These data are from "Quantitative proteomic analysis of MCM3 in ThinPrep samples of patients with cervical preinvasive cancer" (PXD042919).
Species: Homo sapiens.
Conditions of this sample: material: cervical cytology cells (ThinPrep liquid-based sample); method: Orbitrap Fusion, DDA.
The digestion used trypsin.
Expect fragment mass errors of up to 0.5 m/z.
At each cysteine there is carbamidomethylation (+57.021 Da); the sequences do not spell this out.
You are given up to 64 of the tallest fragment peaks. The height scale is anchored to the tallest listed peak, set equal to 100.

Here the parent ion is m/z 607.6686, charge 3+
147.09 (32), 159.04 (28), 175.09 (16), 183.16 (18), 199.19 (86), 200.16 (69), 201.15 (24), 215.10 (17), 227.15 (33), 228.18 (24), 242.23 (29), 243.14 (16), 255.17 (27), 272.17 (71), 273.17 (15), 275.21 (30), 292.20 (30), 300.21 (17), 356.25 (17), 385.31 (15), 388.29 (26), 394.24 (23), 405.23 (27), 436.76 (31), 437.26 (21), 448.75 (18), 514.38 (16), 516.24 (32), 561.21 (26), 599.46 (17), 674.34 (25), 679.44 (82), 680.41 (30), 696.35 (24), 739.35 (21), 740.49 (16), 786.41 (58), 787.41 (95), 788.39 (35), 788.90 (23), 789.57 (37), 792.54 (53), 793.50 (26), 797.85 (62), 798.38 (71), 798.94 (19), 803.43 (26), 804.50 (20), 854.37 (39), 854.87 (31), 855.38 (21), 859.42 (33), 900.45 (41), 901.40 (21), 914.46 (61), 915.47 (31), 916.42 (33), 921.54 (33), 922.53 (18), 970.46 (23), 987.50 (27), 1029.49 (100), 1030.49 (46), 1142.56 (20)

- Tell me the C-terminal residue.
  Lysine, i.e. K.

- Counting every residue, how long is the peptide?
  Number of residues: 14.

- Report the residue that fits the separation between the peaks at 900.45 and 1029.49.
  Spacing 129.04 -> glutamate (E), residue mass 129.04.

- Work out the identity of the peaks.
  y1 147.09, y2 275.21, y3 388.29, y4 516.24, y5 679.44, y6 792.54, y7 921.54, y10 3+ 437.26, y12 2+ 798.38, y13 2+ 854.37, b2 227.15, b3 356.25, b6 787.41, b6 2+ 394.24, b7 900.45, b8 1029.49, b9 1142.56, y12-H2O 2+ 788.90, a2 199.19, y5 iso1 680.41, b6 iso1 788.39, y6 iso1 793.50, b7 iso1 901.40, y7 iso1 922.53, b8 iso1 1030.49

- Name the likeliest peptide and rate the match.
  {"LIERCDLEIYQLKK": 0.99}

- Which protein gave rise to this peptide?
  Periplakin (PPL, O60437), residues 1261 to 1274.

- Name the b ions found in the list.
  b2, b3, b6, b7, b8 and b9.